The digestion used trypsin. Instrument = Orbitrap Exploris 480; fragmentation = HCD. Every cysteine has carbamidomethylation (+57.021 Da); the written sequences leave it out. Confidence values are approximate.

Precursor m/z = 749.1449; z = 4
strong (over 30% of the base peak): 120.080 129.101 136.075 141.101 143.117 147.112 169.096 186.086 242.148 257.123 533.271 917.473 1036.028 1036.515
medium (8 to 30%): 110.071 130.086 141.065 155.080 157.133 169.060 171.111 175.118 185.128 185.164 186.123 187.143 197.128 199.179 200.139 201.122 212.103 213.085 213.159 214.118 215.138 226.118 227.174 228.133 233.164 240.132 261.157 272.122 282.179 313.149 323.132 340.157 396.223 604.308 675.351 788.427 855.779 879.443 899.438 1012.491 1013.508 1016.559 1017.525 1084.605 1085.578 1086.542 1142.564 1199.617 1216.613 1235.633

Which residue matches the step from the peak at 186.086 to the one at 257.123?
Spacing 71.037 -> alanine (A), residue mass 71.037.

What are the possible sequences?
ANATAPAINVFETEKEYKVELAAPGMTK (fairly confident)

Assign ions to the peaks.
147.112: y1 +K; 533.271: y5; 604.308: y6 +A; 675.351: y7 +A; 788.427: y8 +L; 917.473: y9 +E; 1016.559: y10 +V; 1036.028: y18^2; 1085.578: y19^2 +V; 1142.564: y20^2 +N; 855.779: y23^3 +PAI; 879.443: y24^3 +A; 186.086: b2 +AN; 257.123: b3 +A; 1199.617: b12; 129.101: y1-H2O; 130.086: y1-NH3; 169.060: b2-NH3; 340.157: b4-H2O; 141.101: int. AP-CO; 155.080: int. PG; 157.133: int. AI-CO; 169.096: int. AP; 185.128: int. AI; 186.123: int. NV-CO; 200.139: int. IN-CO; 214.118: int. NV; 226.118: int. APG; 228.133: int. IN; 240.132: int. APA; 282.179: int. PAI; 396.223: int. PAIN; 120.080: imm. F; 136.075: imm. Y

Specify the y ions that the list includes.
y1, y5, y6, y7, y8, y9, y10, y18, y19, y20, y23 and y24.

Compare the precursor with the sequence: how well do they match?
A theoretical m/z of 749.1377 puts the error at +9.7 ppm.